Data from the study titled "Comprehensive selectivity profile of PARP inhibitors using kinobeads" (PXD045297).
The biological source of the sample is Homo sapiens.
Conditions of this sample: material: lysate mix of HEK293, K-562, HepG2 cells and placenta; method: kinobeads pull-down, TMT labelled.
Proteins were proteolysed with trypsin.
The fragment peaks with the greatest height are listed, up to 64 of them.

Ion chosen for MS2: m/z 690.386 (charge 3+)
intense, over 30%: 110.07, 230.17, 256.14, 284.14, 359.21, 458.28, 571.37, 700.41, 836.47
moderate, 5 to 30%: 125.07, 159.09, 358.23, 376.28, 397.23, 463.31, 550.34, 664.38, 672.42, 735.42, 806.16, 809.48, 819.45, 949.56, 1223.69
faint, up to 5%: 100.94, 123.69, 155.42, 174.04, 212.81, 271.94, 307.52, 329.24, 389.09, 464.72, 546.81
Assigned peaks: 376.28 = y1 +K(tmt), 463.31 = y2 +S, 550.34 = y3 +S, 664.38 = y4 +N, 735.42 = y5 +A, 836.47 = y6 +T, 949.56 = y7 +I, 359.21 = b1 +(tmt)-E, 458.28 = b2 +V, 571.37 = b3 +L, 700.41 = b4 +E, 672.42 = a4, 256.14 = int. PW-CO, 284.14 = int. PW, 397.23 = int. PWI, 110.07 = H immonium, 159.09 = W immonium, 230.17 = cleaved tag
Putative IDs: {"(tmt)-EVLEHPWITANSSK(tmt)": 0.99}
Mods: a TMT 6/10/11-plex tag on the N-terminus and a TMT 6/10/11-plex tag on K14
Elemental formula: C88[13C]8H151N21[15N]2O27
Calculated mass: 2068.1359 Da
Explained intensity: 88%
Cleavages seen: 11 of 13
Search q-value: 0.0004
Source protein: Aurora kinase A (AURKA, O14965)
Species: Homo sapiens
Measured neutral mass: 2068.136 Da